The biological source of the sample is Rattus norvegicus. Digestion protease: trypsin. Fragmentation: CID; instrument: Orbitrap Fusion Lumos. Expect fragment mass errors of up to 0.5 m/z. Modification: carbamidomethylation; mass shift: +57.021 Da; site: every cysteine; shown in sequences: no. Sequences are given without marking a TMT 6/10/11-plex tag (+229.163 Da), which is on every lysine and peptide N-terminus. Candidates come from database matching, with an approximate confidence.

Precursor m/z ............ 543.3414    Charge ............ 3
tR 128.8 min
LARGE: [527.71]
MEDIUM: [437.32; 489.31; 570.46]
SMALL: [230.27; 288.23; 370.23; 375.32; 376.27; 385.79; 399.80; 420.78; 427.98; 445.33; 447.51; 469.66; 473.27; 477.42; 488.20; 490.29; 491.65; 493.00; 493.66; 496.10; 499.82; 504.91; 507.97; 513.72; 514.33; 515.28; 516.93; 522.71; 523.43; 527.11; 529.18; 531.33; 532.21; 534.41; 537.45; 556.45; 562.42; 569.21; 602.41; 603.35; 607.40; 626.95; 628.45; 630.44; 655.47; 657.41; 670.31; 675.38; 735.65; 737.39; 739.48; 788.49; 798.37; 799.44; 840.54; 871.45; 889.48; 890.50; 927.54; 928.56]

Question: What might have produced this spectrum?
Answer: AATTTITHLLK (confidence 99%)

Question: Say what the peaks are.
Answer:
| m/z | ion |
|---|---|
| 527.71 | y7++ |
| 489.31 | y2 |
| 570.46 | b9++ |
| 513.72 | b8++ |
| 602.41 | y3 |
| 376.27 | y1 |
| 655.47 | y10-H2O++ |
| 504.91 | b8-H2O++ |
| 626.95 | b10++ |
| 889.48 | b7 |
| 370.23 | y4++ |
| 739.48 | y4 |
| 490.29 | y2 M+1 |
| 871.45 | b7-H2O |
| 420.78 | y5++ |
| 788.49 | b6 |
| 675.38 | b5 |
| 890.50 | b7 M+1 |
| 603.35 | y3 M+1 |
| 840.54 | y5 |